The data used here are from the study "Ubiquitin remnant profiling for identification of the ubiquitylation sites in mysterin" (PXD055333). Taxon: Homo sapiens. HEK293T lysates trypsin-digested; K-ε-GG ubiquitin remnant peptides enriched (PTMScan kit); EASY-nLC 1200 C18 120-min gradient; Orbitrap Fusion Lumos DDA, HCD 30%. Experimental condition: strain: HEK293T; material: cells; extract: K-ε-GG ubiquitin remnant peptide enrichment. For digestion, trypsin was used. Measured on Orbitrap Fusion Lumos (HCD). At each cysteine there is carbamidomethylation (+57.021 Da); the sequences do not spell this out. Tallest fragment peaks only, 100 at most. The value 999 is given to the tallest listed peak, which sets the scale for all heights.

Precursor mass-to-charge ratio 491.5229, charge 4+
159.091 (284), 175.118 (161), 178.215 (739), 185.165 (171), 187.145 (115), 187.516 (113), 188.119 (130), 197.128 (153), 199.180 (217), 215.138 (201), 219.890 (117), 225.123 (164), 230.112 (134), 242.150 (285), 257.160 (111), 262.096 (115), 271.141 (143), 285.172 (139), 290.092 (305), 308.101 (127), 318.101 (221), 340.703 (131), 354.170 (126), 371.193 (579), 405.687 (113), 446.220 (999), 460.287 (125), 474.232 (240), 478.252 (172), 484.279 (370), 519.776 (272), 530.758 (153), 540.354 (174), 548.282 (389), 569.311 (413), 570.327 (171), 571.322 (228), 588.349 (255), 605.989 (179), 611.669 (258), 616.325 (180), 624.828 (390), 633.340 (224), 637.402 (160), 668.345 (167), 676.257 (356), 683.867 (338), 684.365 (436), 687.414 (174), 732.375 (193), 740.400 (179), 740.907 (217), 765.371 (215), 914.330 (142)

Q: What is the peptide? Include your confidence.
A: IQEILTQVK[GG]QHQQQK [firm]

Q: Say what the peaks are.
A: b3 = 371.193; y10++ M+1 = 684.365; y8++ = 569.311; y9-NH3++ = 624.828; b4 = 484.279; y10++ = 683.867; b2 = 242.150; y7++ = 519.776; internal-TQVK[GG] = 571.322; y9++ = 633.340; y11++ M+1 = 740.907; y11++ = 740.400; y5 = 668.345; b2-NH3 = 225.123; b3-NH3 = 354.170; y2-H2O = 257.160

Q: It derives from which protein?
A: Insulin-like growth factor 2 mRNA-binding protein 3 (IGF2BP3, O00425), residues 553 to 567.

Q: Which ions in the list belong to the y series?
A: y5, y7, y8, y9, y10 and y11.